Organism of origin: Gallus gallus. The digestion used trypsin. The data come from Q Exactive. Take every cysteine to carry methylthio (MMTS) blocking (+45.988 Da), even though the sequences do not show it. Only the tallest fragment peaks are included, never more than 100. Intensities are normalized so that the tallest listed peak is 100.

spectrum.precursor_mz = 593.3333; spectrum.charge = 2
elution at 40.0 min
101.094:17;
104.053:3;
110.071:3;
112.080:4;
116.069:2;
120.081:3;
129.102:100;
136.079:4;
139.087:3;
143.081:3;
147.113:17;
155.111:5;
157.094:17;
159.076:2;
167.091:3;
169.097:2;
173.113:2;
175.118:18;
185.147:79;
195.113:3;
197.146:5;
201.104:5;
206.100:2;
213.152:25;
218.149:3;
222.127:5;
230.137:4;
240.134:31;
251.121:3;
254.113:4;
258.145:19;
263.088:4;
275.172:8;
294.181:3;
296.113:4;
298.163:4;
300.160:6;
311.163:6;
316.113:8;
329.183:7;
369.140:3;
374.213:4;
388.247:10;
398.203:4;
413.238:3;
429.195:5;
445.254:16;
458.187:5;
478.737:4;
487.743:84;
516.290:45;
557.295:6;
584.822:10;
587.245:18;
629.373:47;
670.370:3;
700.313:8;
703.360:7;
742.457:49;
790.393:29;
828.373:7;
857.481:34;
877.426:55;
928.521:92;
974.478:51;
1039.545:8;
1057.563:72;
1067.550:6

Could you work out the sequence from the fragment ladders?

The precursor appears at m/z 593.3333 with charge 2+; its neutral mass is 1184.652 Da.

From the C-terminus, the y series, with water plus one proton (19.018) as its origin:
y1 175.118: +156.100 = R
y3 374.213: +199.095 = possibly A + Q
y4 445.254: +71.041 = A
y5 516.290: +71.036 = A
y6 629.373: +113.083 = L/I
y7 742.457: +113.084 = L/I
y8 857.481: +115.024 = D
y9 928.521: +71.040 = A
y10 1057.563: +129.042 = E
From the end of the y ladder to the whole peptide (MH+): 128.10 = K

From a start of one proton (1.007), the b ions read from the N-terminal end:
b2 258.145: +257.138 = possibly E + K, or R + T
b3 329.183: +71.038 = A
b5 557.295: +228.112 = possibly D + L/I, or E + V, or M + P
b6 670.370: +113.075 = L/I

The steps fix KEADLLAA{199.095}R, where a mass stands for residues that they leave open. L = Leu or Ile.

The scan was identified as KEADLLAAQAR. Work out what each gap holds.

199.095 = QA (calculated 199.096)
Whole peptide: calculated 1184.651 Da, measured 1184.652.

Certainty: 99%
Assigned peaks: y9 (928.521), y10 (1057.563), y7 (742.457), y6 (629.373), y5 (516.290), y8 (857.481), b2-H2O (240.134), b2 (258.145), y1 (175.118), y4 (445.254), precursor-NH3^2 (584.822), internal EAD (316.113), y10-H2O (1039.545), b3 (329.183), b5 (557.295), internal EADL (429.195), y3 (374.213), internal ADLL (413.238), b6 (670.370), internal AA (143.081)